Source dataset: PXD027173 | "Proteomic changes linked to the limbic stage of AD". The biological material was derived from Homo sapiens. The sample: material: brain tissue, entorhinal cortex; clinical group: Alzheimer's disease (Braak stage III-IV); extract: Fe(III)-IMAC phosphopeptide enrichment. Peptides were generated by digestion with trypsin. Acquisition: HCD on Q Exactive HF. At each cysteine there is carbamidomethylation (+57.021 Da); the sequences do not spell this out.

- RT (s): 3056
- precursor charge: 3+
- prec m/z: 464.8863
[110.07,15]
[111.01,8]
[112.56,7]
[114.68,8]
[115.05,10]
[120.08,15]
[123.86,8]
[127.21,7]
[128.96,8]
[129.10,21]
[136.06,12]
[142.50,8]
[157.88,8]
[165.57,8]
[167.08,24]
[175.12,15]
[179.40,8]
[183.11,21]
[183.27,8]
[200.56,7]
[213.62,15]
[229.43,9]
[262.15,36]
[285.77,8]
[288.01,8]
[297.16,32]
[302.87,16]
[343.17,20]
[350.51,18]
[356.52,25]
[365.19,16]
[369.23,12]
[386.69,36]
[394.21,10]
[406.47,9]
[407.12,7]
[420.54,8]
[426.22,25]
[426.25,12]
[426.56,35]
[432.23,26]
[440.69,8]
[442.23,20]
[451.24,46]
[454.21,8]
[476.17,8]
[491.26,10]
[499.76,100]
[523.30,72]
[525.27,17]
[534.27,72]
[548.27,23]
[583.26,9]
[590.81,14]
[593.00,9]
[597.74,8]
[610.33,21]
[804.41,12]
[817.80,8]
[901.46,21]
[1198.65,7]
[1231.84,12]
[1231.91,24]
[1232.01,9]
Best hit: GGLS(ph)PPGHSPGPPR
Reliability: 0.99
Mass error: +1.7 ppm
Intensity explained: 56%
Fragment assignments: 110.07 (immonium H), 115.05 (b2), 175.12 (y1), 262.15 (y5^2), 297.16 (b4-98), 343.17 (b8-98^2), 365.19 (y7-18^2), 369.23 (y3), 386.69 (b9-98^2), 394.21 (b5-98), 426.25 (y4), 432.23 (parent-98^3), 442.23 (y9-18^2), 451.24 (y9^2), 491.26 (b6-98), 499.76 (y10^2), 523.30 (y5), 534.27 (y11-98^2), 583.26 (y11^2), 590.81 (y12-98^2), 610.33 (y6), 804.41 (y8), 901.46 (y9)